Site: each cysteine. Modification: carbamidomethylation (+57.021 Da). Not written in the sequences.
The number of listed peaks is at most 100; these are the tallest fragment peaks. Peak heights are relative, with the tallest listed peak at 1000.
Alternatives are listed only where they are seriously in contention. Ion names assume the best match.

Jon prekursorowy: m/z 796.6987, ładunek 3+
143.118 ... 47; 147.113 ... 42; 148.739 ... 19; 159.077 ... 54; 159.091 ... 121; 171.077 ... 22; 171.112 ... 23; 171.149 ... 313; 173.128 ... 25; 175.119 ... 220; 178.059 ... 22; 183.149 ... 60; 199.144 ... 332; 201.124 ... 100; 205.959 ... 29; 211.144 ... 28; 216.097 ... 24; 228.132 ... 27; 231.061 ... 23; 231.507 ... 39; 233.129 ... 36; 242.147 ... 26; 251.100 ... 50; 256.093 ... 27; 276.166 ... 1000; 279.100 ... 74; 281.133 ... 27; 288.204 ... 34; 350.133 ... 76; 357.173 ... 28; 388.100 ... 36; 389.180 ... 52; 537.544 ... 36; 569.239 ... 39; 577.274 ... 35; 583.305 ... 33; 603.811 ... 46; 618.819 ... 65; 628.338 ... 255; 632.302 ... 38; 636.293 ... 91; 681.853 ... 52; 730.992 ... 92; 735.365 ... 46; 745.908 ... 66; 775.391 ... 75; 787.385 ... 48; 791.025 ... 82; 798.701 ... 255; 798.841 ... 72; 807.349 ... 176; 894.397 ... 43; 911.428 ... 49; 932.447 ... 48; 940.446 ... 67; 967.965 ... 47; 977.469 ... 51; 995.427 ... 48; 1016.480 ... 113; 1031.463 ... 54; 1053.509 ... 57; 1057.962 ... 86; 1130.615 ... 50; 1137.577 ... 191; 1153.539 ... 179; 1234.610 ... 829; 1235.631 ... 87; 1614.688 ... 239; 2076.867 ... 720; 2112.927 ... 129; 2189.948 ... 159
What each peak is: 159.077 is int(TG) | 171.149 is a2 | 173.128 is int(IS-CO) | 175.119 is y1 | 183.149 is int(PL-CO) | 199.144 is b2 | 201.124 is int(IS) | 211.144 is int(PL) | 216.097 is y4-NH3(2+) | 276.166 is y2 | 636.293 is y6 | 735.365 is y7 | 775.391 is b8 | 791.025 is p-NH3(3+) | 798.841 is y14-NH3(2+) | 807.349 is y14(2+) | 977.469 is y9 | 995.427 is y18(2+) | 2076.867 is y19 | 2112.927 is b20 | 2189.948 is y20
Sequence: VVISGFGDPLICDNQVSTGDTR and a calcium ion in place of two protons (+37.947 Da), position not fixed by the fragments (possible)
Measured neutral mass: 2387.074 Da

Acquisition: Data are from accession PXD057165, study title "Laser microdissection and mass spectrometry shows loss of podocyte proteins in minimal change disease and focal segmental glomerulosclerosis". The origin of the sample is Homo sapiens. Recorded for this sample: material: kidney glomeruli (laser-microdissected, FFPE biopsy); clinical group: control (time zero kidney transplant). The protein sample was treated with trypsin for digestion. Acquisition was done on Q Exactive.